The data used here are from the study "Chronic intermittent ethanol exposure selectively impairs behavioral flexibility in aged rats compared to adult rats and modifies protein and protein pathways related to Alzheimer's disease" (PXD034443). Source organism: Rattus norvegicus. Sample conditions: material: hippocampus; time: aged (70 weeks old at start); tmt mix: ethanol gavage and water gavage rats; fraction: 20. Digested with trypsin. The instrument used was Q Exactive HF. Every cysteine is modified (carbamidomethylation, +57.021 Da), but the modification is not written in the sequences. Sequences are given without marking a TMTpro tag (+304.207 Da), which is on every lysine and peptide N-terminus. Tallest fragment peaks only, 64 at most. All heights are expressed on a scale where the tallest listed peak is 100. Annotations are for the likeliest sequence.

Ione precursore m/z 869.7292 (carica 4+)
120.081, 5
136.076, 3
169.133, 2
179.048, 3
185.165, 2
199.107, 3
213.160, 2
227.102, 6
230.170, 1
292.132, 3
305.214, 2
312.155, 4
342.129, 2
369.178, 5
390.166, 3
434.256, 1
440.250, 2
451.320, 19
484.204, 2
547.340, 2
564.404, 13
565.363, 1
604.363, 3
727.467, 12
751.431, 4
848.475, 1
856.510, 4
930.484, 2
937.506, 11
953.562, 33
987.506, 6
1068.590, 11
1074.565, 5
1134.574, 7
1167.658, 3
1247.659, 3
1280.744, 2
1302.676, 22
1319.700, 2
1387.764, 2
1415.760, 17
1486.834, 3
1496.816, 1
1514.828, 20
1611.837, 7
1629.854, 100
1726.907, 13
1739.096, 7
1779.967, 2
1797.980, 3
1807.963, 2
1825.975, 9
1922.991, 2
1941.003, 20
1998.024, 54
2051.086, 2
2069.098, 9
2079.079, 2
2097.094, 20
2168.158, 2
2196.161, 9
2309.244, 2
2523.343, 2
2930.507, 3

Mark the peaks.
120.08 [Imm-F]; 136.08 [Imm-Y]; 185.17 [int(LV-28)]; 199.11 [int(PE-28)]; 213.16 [int(LV)]; 227.10 [int(PE)]; 305.21 [intact tag]; 312.16 [int(VDP)]; 342.13 [int(DPE)]; 369.18 [int(PVDG)]; 390.17 [int(PEY)]; 451.32 [y1]; 564.40 [y2]; 727.47 [y3]; 856.51 [y4]; 937.51 [b5]; 953.56 [y5]; 1068.59 [y6]; 1074.57 [b6]; 1167.66 [y7]; 1280.74 [y8]; 1302.68 [b8]; 1387.76 [a9]; 1415.76 [b9]; 1486.83 [a10]; 1496.82 [b10-18]; 1514.83 [b10]; 1611.84 [b11-18]; 1629.85 [b11]; 1726.91 [b12]; 1797.98 [a13]; 1807.96 [b13-18]; 1825.98 [b13]; 1922.99 [b14-18]; 1941.00 [b14]; 1998.02 [b15]; 2069.10 [a16]; 2079.08 [b16-18]; 2097.09 [b16]; 2168.16 [a17]; 2196.16 [b17]; 2309.24 [b18]; 2523.34 [b20]

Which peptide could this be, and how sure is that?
{"RDFVDHIDLVDPVDGVVLVDPEYLK": 0.99}